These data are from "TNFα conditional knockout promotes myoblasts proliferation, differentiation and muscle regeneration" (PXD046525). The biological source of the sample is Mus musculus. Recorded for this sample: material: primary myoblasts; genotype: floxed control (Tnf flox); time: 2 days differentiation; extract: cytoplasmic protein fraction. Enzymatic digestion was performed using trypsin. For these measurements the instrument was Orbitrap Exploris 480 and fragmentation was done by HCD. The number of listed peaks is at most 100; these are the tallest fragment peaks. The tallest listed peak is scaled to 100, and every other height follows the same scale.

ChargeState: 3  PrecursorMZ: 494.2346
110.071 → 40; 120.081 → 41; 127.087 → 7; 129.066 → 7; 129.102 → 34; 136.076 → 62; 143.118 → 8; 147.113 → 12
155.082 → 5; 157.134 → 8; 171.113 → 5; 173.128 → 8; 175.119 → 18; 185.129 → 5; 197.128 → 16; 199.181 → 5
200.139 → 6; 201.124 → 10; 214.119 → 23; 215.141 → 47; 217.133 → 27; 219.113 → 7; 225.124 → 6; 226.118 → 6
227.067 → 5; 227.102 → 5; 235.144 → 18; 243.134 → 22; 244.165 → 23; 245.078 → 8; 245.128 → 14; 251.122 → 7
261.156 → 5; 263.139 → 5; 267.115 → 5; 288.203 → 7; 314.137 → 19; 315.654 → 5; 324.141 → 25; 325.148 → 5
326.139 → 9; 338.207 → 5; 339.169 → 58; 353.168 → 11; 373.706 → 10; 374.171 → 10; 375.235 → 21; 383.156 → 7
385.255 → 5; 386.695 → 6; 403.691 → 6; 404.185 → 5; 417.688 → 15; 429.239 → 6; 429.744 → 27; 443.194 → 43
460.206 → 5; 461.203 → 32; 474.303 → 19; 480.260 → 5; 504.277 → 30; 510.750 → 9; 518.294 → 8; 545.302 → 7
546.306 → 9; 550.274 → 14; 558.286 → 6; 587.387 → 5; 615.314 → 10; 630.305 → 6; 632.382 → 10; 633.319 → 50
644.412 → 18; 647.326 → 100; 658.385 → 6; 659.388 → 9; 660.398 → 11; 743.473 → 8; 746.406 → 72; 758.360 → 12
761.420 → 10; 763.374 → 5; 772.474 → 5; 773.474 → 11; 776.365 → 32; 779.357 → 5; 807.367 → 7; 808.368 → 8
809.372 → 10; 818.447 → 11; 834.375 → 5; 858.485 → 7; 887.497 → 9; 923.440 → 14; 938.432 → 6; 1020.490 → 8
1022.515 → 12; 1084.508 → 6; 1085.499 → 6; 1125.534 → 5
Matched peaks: y1 175.12; y4 550.27; y5 647.33; y6 776.37; y7 923.44; y8 1020.49; y8++ 510.75; b2 324.14; b3 461.20; b5++ 353.17; b6 834.38; b6++ 417.69; y5-NH3 630.31; y5-NH3++ 315.65; y6-H2O 758.36; b3-H2O 443.19; PFE internal 374.17; imm H 110.07; imm F 120.08
Peptide: HWHPFEPNNFR
Confidence: 99%
Mods: none | Elemental formula: C70H89N21O16 | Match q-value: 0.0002 | Measured neutral mass: 1479.682 Da | Peptide ends: one end was not made by the enzyme | Residues the ladder does not order: H1-W2, N8-F10